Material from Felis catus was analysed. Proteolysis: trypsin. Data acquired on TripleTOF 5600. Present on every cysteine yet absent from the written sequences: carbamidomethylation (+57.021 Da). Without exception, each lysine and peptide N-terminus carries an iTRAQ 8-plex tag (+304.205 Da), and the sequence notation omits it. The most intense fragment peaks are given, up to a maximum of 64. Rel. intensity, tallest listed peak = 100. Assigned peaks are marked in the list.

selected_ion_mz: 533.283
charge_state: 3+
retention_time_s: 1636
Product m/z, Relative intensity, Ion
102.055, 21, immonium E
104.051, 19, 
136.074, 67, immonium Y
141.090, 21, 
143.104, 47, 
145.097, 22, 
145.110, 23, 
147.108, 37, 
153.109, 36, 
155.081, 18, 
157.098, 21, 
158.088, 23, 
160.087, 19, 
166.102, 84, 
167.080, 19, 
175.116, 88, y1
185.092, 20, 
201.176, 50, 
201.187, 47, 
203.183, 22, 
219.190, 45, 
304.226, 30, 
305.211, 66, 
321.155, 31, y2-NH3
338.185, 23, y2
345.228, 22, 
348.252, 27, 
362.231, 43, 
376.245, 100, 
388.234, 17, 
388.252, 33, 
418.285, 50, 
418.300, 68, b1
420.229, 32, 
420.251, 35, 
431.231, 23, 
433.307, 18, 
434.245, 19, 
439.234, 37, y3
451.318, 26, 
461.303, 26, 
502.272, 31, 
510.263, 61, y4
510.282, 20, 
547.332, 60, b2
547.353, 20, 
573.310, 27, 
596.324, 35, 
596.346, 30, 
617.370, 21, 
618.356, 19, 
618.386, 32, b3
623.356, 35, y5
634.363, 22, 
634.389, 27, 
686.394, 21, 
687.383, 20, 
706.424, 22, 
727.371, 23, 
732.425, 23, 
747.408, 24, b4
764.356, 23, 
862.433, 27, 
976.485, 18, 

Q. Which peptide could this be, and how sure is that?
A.
#1 LEAENNLATYR 99%

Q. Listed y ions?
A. y1, y2, y3, y4 and y5.

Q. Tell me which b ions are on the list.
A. b1, b2, b3 and b4.

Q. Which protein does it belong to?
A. Glial fibrillary acidic protein (GFAP, A0ABI7WV05), residues 163 to 173.